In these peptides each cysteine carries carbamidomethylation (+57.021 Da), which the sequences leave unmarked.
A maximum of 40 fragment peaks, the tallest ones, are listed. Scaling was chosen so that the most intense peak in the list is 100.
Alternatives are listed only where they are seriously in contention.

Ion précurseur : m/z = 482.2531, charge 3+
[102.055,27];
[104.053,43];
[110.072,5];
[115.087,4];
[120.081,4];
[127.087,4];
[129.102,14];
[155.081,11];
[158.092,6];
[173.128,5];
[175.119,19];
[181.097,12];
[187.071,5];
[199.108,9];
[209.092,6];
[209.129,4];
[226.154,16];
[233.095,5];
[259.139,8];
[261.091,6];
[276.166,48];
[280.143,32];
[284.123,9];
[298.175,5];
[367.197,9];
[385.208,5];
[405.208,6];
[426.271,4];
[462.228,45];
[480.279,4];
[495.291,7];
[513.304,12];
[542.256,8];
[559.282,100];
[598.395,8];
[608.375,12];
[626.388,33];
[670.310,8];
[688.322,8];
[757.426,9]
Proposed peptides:
1. KPTVSIMEPGETR [almost certain]
Error: -1.2 ppm | Explained intensity: 91% | Backbone bonds with an ion: 10 of 12 | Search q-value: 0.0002 | From protein: Tripartite motif-containing protein 29 (TRIM29, Q14134) | Protein's organism: Homo sapiens | Residues the ladder does not order: K1-P2, T3-V4
Matched peaks:
559.282  y5
276.166  y2
462.228  y4
104.053  imm(M)
626.388  b6
280.143  y5++
102.055  imm(E)
175.119  y1
226.154  b2
181.097  int PT-H2O
608.375  b6-H2O
513.304  b5
155.081  int PG
284.123  int EPG
757.426  b7
199.108  int PT
670.310  y6-H2O
259.139  y2-NH3
542.256  y5-NH3
688.322  y6
598.395  a6
495.291  b5-H2O
405.208  y3
261.091  int ME
158.092  y1-NH3
385.208  int PTVS
298.175  int PTV
233.095  int ME-CO
187.071  int GE
127.087  int PG-CO
209.129  b2-NH3
426.271  b4

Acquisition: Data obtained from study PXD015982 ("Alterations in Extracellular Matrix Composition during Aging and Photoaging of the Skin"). Origin (species): Homo sapiens. The sample: material: skin, forearm (sun-exposed). The enzyme used for digestion was trypsin. Analysis was carried out on LTQ Orbitrap Velos.